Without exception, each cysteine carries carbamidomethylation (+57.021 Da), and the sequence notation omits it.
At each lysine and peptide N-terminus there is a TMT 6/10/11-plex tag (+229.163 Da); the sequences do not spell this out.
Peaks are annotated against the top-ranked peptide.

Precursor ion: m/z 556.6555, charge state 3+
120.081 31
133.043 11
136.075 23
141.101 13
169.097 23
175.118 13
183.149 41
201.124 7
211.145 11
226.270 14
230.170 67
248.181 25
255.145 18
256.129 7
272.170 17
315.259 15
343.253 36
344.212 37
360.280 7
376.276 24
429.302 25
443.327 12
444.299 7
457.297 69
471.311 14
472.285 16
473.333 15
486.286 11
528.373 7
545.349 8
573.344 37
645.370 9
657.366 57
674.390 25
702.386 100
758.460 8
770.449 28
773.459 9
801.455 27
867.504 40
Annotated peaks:
175.118 → y1
183.149 → int(PL-CO)
201.124 → int(SI)
211.145 → int(PL)
230.170 → tag ion
255.145 → y2-NH3
272.170 → y2
315.259 → a1
343.253 → b1
444.299 → b2
472.285 → y4
545.349 → a3
573.344 → b3
657.366 → y6
674.390 → a4
702.386 → b4
770.449 → y7
773.459 → a5
801.455 → b5
867.504 → y8
Suggested sequence: LTEEVPLGQSIPR (high)
Molecular formula: C71[13C]4H127N18[15N]O23; Monoisotopic mass: 1666.9457 Da; Explained intensity: 60%; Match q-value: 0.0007; From protein: E3 ubiquitin-protein ligase RNF31 (RNF31, Q96EP0); Organism: Homo sapiens; Residues whose order the peaks leave open: G8-Q9, S10-I11

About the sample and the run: Sample from Homo sapiens. Sample conditions: strain: SaOS-2; material: osteosarcoma cells; tmt mix: MST4 overexpression and empty vector control, three replicates each. Proteins were proteolysed with trypsin. These are HCD spectra acquired on Orbitrap Fusion.